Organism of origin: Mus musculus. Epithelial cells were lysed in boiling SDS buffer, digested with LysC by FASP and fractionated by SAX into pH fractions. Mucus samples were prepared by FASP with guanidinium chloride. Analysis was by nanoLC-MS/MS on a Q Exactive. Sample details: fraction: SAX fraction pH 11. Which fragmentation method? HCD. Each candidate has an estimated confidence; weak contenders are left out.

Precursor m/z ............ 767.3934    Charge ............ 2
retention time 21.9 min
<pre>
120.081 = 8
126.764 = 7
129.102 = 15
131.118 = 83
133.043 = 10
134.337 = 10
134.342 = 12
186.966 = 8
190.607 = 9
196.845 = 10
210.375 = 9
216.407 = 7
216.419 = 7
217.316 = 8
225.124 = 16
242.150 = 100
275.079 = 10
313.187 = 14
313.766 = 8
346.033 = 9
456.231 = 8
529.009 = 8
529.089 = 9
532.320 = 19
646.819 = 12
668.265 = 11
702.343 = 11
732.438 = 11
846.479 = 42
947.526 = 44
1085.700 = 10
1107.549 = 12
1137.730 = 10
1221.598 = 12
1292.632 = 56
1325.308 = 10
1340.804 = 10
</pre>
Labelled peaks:
532.320 → y4+
732.438 → y6+
846.479 → y7+
947.526 → y8+
1107.549 → y9+
1221.598 → y10+
1292.632 → y11+
646.819 → y11++
242.150 → b2+
313.187 → b3+
129.102 → y1-H2O+
702.343 → y12-NH3++
225.124 → b2-NH3+
275.079 → internal NC[Carbamidomethyl]
133.043 → imm(C(cam))
Hits:
* LQANC[Carbamidomethyl]TNSITRQK [0.99]
PTMs: carbamidomethylation on C5 | Calculated monoisotopic mass: 1532.7729 Da | Precursor mass error: -0.4 ppm | Share of listed intensity explained: 59% | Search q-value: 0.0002 | Source protein: Transmembrane protein 120A (Tmem120a, Q8C1E7) | Location: 43-55